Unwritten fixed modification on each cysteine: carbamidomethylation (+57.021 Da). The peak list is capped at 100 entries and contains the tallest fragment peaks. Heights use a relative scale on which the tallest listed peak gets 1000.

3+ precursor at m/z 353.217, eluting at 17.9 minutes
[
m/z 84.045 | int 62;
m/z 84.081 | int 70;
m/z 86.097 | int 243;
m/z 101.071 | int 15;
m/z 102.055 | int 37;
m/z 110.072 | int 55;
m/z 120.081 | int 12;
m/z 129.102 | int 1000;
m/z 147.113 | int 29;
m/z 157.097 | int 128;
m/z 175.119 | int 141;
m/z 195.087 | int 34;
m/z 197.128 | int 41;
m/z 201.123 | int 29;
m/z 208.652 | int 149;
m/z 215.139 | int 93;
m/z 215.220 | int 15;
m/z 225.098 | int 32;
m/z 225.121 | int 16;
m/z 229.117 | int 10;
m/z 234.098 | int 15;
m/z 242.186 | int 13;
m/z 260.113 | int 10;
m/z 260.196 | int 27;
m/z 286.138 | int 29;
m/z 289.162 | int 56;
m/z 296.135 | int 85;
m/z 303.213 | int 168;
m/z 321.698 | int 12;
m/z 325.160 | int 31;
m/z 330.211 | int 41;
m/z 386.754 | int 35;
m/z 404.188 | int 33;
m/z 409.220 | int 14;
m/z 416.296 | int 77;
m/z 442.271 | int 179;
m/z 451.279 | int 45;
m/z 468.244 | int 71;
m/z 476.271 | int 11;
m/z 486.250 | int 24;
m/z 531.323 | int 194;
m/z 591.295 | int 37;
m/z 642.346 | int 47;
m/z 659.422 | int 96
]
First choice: GVELKDIKR
Probability correct: 99%
Elemental formula: C46H84N14O14 | Monoisotopic mass: 1056.6291 Da | Cleavages seen: 7 of 8 | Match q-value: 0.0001 | Protein match: Complement component C9 (C9, P02748) | Position in protein: 371-379 | Residues whose order the peaks leave open: G1-V2
Ions assigned:
imm. E-H2O: 84.045
imm. K-NH3: 84.081
imm. L/I: 86.097
imm. E: 102.055
a2: 129.102
b2: 157.097
y1: 175.119
int. VE-CO: 201.123
y3^2: 208.652
int. VE: 229.117
int. LK: 242.186
b3: 286.138
y2: 303.213
y5-NH3^2: 321.698
y5^2: 330.211
y6^2: 386.754
y3: 416.296
b8^2: 442.271
y7^2: 451.279
y4: 531.323
b6: 642.346
y5: 659.422

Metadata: The sample material stems from Homo sapiens. The digest was prepared with trypsin. Acquired on Q Exactive HF.